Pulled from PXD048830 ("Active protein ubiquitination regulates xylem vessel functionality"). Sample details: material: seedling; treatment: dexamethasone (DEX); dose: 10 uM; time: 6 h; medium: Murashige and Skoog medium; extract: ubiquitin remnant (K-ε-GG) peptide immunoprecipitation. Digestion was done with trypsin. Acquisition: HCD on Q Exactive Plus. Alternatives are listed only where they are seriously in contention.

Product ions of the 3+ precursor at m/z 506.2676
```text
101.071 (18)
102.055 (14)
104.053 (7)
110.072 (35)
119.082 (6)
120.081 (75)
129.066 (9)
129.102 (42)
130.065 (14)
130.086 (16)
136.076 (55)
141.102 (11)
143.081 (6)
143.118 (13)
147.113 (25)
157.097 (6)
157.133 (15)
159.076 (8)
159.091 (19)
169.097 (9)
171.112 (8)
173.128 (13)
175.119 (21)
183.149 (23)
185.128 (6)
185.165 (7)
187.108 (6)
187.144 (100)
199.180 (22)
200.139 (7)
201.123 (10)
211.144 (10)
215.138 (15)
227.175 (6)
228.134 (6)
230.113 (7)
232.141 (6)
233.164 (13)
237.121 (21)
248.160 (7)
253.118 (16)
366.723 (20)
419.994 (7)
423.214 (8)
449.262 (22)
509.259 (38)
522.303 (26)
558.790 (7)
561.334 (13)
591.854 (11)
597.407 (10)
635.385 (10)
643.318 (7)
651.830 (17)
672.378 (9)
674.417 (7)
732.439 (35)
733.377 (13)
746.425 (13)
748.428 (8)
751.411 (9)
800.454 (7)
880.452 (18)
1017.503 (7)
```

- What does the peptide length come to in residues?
  It has 14 residues.

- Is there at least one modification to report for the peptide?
  None to report.

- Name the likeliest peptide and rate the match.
  TIWVHFGVNSGATK
Confidence in the match: 0.99
Other possibilities: -

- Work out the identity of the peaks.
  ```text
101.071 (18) [?]
102.055 (14) [?]
104.053 (7) [?]
110.072 (35) [immonium H]
119.082 (6) [?]
120.081 (75) [immonium F]
129.066 (9) [?]
129.102 (42) [y1-H2O]
130.065 (14) [?]
130.086 (16) [y1-NH3]
136.076 (55) [?]
141.102 (11) [?]
143.081 (6) [?]
143.118 (13) [?]
147.113 (25) [y1]
157.097 (6) [?]
157.133 (15) [?]
159.076 (8) [?]
159.091 (19) [immonium W]
169.097 (9) [?]
171.112 (8) [?]
173.128 (13) [?]
175.119 (21) [?]
183.149 (23) [?]
185.128 (6) [?]
185.165 (7) [?]
187.108 (6) [?]
187.144 (100) [a2]
199.180 (22) [?]
200.139 (7) [?]
201.123 (10) [?]
211.144 (10) [?]
215.138 (15) [b2]
227.175 (6) [?]
228.134 (6) [?]
230.113 (7) [GAT internal]
232.141 (6) [?]
233.164 (13) [?]
237.121 (21) [?]
248.160 (7) [y2]
253.118 (16) [?]
366.723 (20) [?]
419.994 (7) [?]
423.214 (8) [WVH internal]
449.262 (22) [?]
509.259 (38) [y10++]
522.303 (26) [?]
558.790 (7) [y11++]
561.334 (13) [?]
591.854 (11) [?]
597.407 (10) [?]
635.385 (10) [?]
643.318 (7) [y12-NH3++]
651.830 (17) [y12++]
672.378 (9) [?]
674.417 (7) [?]
732.439 (35) [?]
733.377 (13) [y8]
746.425 (13) [?]
748.428 (8) [?]
751.411 (9) [?]
800.454 (7) [?]
880.452 (18) [y9]
1017.503 (7) [y10]
```

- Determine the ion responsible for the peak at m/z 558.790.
  The peak at m/z 558.790 belongs to y11++, i.e. the last 11 residues (VHFGVNSGATK), charge 2+.

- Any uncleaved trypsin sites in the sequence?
  Missed sites: 0.

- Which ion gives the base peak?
  The peak at m/z 187.144 comes from a2, that is, the first 2 residues (TI), charge 1+, minus CO.